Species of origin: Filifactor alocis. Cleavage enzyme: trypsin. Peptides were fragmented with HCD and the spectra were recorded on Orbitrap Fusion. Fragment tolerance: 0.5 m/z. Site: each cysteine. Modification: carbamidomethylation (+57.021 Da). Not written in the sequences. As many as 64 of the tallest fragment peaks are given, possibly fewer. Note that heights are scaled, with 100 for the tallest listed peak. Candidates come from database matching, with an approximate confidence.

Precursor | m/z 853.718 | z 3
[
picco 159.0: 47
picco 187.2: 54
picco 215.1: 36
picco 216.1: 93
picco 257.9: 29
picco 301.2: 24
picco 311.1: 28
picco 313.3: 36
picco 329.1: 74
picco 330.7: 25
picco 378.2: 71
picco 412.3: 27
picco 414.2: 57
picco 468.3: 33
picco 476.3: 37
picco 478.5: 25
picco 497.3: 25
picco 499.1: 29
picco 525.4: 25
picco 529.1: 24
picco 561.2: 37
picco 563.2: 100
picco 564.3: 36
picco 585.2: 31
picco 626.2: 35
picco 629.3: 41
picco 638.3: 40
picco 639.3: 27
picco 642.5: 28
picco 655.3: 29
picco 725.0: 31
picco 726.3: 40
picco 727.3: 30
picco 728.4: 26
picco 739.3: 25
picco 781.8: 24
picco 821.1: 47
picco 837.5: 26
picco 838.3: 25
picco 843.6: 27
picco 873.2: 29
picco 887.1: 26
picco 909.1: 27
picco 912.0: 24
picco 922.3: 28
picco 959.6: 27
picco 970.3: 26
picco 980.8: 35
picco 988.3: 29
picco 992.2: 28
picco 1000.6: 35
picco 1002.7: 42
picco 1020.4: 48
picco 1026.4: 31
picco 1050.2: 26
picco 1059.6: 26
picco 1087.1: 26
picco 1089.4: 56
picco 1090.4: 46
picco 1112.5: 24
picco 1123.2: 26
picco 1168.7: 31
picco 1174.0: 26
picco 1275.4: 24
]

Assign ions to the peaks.
563.2  y5
1089.4  y9
1275.4  y10
1059.6  y19++
216.1  b2
329.1  b3
655.3  b7
1026.4  b11
970.3  y8-H2O
311.1  b3-H2O
301.2  a3
638.3  y10++ or b7-NH3
726.3  y6 or b8
988.3  y8 or y17++
159.0  Imm-W
564.3  y5 13C
1090.4  y9 13C

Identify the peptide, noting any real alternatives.
TNLLAAAAGENEEWTDM[Oxidation]YPTM[Oxidation]AK
Posterior probability: 99%
Alternative assignments: none close

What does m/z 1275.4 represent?
For m/z 1275.4, the assignment is y10: the last 10 residues (WTDMYPTMAK), charge 1+.

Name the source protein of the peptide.
Rubredoxin (HMPREF0389_01209, D6GSX2), residues 78 to 100.

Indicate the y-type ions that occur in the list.
y5, y9, y10 and y19.

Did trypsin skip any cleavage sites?
Missed cleavages: none.